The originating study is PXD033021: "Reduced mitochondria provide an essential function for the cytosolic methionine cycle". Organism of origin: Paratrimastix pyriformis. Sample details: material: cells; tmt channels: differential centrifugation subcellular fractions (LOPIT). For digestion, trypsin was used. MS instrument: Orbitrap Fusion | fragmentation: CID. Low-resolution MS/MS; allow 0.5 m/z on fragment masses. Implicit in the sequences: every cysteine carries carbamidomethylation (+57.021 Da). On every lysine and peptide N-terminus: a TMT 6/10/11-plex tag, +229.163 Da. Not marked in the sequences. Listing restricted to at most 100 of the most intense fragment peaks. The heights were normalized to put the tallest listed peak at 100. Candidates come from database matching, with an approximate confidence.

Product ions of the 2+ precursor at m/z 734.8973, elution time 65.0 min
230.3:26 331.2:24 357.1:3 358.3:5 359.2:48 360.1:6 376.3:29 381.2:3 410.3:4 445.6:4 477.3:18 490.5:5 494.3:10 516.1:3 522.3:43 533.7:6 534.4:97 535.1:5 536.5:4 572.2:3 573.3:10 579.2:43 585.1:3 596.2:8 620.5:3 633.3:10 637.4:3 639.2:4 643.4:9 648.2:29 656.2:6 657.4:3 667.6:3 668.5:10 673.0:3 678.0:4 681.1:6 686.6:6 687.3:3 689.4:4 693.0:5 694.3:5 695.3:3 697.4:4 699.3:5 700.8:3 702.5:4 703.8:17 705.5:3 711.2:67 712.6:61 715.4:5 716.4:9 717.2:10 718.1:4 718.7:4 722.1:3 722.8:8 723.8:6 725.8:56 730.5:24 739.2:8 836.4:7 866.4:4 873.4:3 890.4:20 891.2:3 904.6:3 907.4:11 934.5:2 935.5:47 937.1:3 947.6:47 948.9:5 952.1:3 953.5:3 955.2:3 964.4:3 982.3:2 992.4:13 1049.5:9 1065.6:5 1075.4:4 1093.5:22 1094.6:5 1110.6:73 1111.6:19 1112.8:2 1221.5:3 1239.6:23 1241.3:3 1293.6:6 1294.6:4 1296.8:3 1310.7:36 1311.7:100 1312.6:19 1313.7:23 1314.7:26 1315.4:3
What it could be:
1. EYGCPVGTK, 0.99
Mods: only the fixed ones; Elemental formula: C59[13C]8H107N13[15N]2O19S; Theoretical neutral mass: 1467.7797 Da; Precursor error: +0.2 ppm; Matched intensity: 49%; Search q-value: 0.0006; Protein: Calponin-homology (CH) domain-containing protein (PAPYR_3192, A0ABQ8UUY8); Residues: 411-419; Protein's organism: Paratrimastix pyriformis; Neutral mass: 1467.780 Da; Stretches of unproven order: none
Fragment assignments: 331.2 a_1, 358.3 y_1-H2O, 359.2 b_1, 360.1 b_1+i, 376.3 y_1, 477.3 y_2, 494.3 a_2, 522.3 b_2, 534.4 y_3, 579.2 b_3, 633.3 y_4, 725.8 prec-H2O²⁺, 730.5 y_5, 739.2 b_4, 836.4 b_5, 890.4 y_6, 907.4 a_6, 935.5 b_6, 947.6 y_7, 964.4 a_7, 992.4 b_7, 1093.5 b_8, 1094.6 b_8+i, 1110.6 y_8, 1111.6 y_8+i